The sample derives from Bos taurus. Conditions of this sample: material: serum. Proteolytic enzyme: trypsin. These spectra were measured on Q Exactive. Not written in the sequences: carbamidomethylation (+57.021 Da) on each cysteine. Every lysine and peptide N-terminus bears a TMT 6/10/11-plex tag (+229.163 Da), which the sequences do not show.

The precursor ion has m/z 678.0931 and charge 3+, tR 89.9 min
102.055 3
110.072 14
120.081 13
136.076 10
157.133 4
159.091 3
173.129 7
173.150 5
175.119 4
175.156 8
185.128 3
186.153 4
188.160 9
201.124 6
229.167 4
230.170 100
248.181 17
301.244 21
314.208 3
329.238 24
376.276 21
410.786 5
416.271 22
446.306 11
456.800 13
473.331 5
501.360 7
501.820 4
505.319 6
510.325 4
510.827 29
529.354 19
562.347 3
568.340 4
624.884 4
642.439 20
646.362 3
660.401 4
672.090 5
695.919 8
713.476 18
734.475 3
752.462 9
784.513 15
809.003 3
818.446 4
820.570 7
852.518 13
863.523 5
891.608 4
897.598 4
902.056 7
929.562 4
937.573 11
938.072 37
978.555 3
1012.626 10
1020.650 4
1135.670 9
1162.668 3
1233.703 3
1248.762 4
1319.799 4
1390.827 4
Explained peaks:
230.170 → whole tag
510.827 → y5++
329.238 → b1
416.271 → b2
376.276 → y1
301.244 → a1
642.439 → b4
529.354 → b3
713.476 → b5
784.513 → b6
852.518 → y12++
446.306 → y4++
1012.626 → b8
1135.670 → y6
752.462 → y10++
695.919 → y9++
501.360 → a3
173.129 → internal-SI-CO
820.570 → y3
201.124 → internal-SI
410.786 → y3++
672.090 → precursor-H2O+++
157.133 → internal-LA-CO
568.340 → y6++
660.401 → y8++
1020.650 → y5
1390.827 → y9
891.608 → y4
1248.762 → y7
897.598 → b7
1319.799 → y8
501.820 → y5-H2O++
624.884 → y7++
809.003 → y11++
102.055 → immonium E
314.208 → internal-SIL
185.128 → internal-LA
Shortlist:
* VSILAAIDEASKK 99%
PTMs: only the fixed ones
Molecular formula: C83[13C]12H165N18[15N]3O26
Calculated mass: 2031.2548 Da
Precursor mass error: +1.3 ppm
Explained intensity: 68%
Cleavages seen: 11 of 12
Observed mass: 2031.257 Da
Residues the ladder does not order: S11-K12